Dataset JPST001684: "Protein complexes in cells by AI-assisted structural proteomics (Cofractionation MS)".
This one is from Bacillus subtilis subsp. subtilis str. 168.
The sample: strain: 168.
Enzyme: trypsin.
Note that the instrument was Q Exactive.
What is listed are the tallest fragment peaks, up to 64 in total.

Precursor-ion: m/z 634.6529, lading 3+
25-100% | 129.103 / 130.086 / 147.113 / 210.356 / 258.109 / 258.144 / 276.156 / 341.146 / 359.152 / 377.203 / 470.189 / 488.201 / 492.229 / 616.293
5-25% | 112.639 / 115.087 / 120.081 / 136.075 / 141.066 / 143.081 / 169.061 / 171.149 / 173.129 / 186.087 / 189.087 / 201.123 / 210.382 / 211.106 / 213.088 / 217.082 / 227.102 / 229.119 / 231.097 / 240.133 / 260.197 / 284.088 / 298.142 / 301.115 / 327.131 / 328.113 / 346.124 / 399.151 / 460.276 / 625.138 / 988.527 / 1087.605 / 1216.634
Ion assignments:
y(1) +K 147.113
y(2) +L 260.197
y(4) +AE 460.276
y(9) 988.527
y(10) +V 1087.605
y(11) +E 1216.634
b(2) +AN 186.087
b(3) +D 301.115
y(1)-H2O 129.103
y(1)-NH3 130.086
b(2)-NH3 169.061
b(3)-NH3 284.088
Best hit: ANDANTVEVADDVKAELK
P(correct): 90%
Formula: C79H132N22O32
Precursor mass error: -0.5 ppm
Bond coverage: 8 of 17
From protein: Swarming motility protein SwrC (swrC, O31501)
Location: 321-338
Observed mass: 1900.937 Da
Residues the ladder does not order: A1-N2, A4-V7, A10-K14, A15-E16